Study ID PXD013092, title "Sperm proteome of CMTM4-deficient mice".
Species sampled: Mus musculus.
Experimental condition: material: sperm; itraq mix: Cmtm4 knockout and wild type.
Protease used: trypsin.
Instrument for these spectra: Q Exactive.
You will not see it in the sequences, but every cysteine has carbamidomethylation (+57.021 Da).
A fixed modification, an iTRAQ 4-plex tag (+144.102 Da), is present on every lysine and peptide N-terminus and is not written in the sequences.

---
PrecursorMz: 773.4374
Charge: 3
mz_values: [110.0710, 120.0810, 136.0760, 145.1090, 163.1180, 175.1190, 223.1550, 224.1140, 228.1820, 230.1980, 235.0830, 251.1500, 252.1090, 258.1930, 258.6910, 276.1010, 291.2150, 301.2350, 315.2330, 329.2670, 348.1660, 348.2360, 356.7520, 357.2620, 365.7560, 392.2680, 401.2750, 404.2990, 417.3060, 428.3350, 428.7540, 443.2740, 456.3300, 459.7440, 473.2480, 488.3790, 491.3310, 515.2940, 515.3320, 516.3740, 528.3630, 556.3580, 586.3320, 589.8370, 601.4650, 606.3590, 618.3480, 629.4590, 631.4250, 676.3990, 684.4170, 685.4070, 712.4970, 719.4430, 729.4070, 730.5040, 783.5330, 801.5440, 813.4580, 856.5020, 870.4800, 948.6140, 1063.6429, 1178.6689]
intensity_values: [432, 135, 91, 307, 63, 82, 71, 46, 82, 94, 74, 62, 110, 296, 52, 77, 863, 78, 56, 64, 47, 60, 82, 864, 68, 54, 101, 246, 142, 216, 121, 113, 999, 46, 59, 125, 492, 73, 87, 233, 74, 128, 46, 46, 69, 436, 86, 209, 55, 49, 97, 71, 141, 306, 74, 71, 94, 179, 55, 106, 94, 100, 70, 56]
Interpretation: KVITAFN[Deamidated]DGLNHLDSLK
Reliability: 98%
Calculated mass: 2317.3007 Da | Explained intensity: 57% | Backbone bonds with an ion: 15 of 16 | Precursor neutral mass: 2317.290 Da
Peak annotations: {"y(1)": 291.2150, "y(3)": 491.3310, "y(4)": 606.3590, "imm. H": 110.0710, "tag ion": 145.1090, "y(5)": 719.4430, "y(2)": 404.2990, "b(2)": 516.3740, "b(3)": 629.4590, "b(5)": 801.5440, "b(1)": 417.3060, "b(4)-H2O": 712.4970, "imm. F": 120.0810, "a(2)": 488.3790, "y(6) 2+": 428.7540, "internal-NH": 252.1090, "y(6)": 856.5020, "b(5) 2+": 401.2750, "b(6)": 948.6140, "b(5)-H2O": 783.5330, "b(9) 2+": 618.3480, "b(4)-H2O 2+": 356.7520, "internal-HL-CO": 223.1550, "b(4)": 730.5040, "b(7)": 1063.6429, "a(3)": 601.4650, "b(4) 2+": 365.7560, "internal-HL": 251.1500, "b(8)": 1178.6689, "b(3) 2+": 315.2330, "b(5)-H2O 2+": 392.2680, "b(2) 2+": 258.6910, "b(8) 2+": 589.8370, "internal-NH-CO": 224.1140}